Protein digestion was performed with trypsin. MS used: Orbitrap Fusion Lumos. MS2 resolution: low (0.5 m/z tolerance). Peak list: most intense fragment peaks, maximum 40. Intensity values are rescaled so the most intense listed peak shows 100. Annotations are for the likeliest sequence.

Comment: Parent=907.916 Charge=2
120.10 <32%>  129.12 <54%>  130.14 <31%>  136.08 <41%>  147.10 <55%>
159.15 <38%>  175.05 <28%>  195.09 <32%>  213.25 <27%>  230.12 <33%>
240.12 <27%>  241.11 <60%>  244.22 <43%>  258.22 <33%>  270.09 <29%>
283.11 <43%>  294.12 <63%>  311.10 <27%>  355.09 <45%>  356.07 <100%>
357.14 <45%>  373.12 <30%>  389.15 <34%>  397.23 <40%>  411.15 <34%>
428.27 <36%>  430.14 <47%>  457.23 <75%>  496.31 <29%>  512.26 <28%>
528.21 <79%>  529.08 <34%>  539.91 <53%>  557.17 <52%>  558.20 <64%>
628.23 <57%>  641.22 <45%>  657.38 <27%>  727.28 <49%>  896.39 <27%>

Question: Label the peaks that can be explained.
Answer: 356.07 (b3-NH3); 528.21 (y4); 457.23 (y3); 294.12 (y2); 147.10 (y1); 557.17 (b5-H2O); 727.28 (b7-H2O); 355.09 (b3-H2O); 641.22 (y5); 136.08 (Imm-Y); 159.15 (Imm-W); 529.08 (y4 M+1); 230.12 (a2); 120.10 (Imm-F); 373.12 (b3); 240.12 (b2-H2O)

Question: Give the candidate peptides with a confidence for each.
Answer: QEDSDAVWNELAYFK
Match confidence: almost certain

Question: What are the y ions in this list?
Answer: y1, y2, y3, y4 and y5.